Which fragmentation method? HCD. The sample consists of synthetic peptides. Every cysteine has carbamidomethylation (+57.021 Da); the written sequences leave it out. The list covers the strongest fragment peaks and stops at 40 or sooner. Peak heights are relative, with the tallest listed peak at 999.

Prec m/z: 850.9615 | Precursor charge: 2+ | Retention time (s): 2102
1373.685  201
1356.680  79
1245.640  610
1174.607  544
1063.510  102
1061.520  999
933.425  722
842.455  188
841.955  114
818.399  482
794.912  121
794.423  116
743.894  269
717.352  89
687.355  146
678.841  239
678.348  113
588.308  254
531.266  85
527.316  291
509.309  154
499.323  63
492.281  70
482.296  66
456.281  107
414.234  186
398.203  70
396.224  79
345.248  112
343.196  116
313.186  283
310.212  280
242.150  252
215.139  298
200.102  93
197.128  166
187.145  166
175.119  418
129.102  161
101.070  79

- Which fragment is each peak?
  101.070 (imm(Q)), 175.119 (y1), 187.145 (a2), 197.128 (b2-18), 200.102 (int. QA), 215.139 (b2), 242.150 (int. LQ), 310.212 (b3-18), 313.186 (int. LQA), 343.196 (int. TLQ), 414.234 (int. TLQA), 456.281 (b4), 499.323 (a5), 509.309 (b5-18), 527.316 (b5), 531.266 (y9^2), 588.308 (y5), 678.348 (y12-18^2), 678.841 (y12-17^2), 687.355 (y12^2), 717.352 (y6), 743.894 (y13^2), 794.423 (y14^2), 818.399 (y7), 841.955 (prec-18^2), 842.455 (prec-17^2), 933.425 (y8), 1061.520 (y9), 1174.607 (y10), 1245.640 (y11), 1356.680 (y12-17)

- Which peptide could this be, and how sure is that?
  LTLQAIKDTEAQVDR, probability 99%

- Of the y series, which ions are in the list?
  y1, y5, y6, y7, y8, y9, y10, y11, y12, y13 and y14.

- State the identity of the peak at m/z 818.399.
  m/z 818.399 represents y7, namely the last 7 residues (TEAQVDR), charge 1+.

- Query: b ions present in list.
  b2, b4 and b5.

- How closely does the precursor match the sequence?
  theoretical_mz=850.9625; error=-1.2 ppm.